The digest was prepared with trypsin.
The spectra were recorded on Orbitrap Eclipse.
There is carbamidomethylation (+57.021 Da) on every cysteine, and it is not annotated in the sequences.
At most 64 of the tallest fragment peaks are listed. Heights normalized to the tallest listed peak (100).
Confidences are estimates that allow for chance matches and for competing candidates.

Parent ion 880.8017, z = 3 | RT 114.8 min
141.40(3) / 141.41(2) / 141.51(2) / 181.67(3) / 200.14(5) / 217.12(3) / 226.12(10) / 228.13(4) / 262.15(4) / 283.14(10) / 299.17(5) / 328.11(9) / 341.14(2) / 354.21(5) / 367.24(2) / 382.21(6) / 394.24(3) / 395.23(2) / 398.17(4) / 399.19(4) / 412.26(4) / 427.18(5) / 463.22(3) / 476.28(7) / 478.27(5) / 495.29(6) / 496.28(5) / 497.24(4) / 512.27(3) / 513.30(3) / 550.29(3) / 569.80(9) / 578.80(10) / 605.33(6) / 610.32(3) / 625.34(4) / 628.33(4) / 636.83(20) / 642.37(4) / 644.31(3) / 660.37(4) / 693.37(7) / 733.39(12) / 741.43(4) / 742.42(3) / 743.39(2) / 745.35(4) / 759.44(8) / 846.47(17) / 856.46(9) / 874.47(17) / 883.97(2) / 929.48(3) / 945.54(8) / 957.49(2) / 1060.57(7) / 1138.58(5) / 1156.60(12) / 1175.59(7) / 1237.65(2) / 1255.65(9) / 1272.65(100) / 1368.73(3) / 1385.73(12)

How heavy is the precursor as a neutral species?
A neutral mass of 2639.383 Da follows from (m/z − 1.00728) × 3.

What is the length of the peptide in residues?
Length: 24 residues.

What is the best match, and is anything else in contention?
QVALTFVDPQGVLPDDVLQETLSR
Confidence: 99%

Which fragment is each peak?
200.14 = a2; 226.12 = internal PQ; 228.13 = b2; 262.15 = y2; 283.14 = internal PQG; 299.17 = b3; 328.11 = internal PDD; 341.14 = internal DPQ; 367.24 = internal GVLP; 382.21 = internal PQGV; 394.24 = b4-H2O; 395.23 = b4-NH3; 398.17 = internal DPQG; 412.26 = b4; 427.18 = internal PDDV; 463.22 = internal TFVD; 476.28 = y4; 495.29 = b5-H2O; 496.28 = b5-NH3; 513.30 = b5; 605.33 = y5; 636.83 = y11++; 642.37 = b6-H2O; 660.37 = b6; 693.37 = y12++; 733.39 = y6; 741.43 = b7-H2O; 759.44 = b7; 846.47 = y7; 856.46 = b8-H2O; 874.47 = b8; 883.97 = y16++; 945.54 = y8; 1060.57 = y9; 1138.58 = b11-H2O; 1156.60 = b11; 1175.59 = y10; 1237.65 = b12-H2O; 1272.65 = y11; 1385.73 = y12

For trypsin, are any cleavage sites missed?
There are none.

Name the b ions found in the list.
b2, b3, b4, b5, b6, b7, b8 and b11.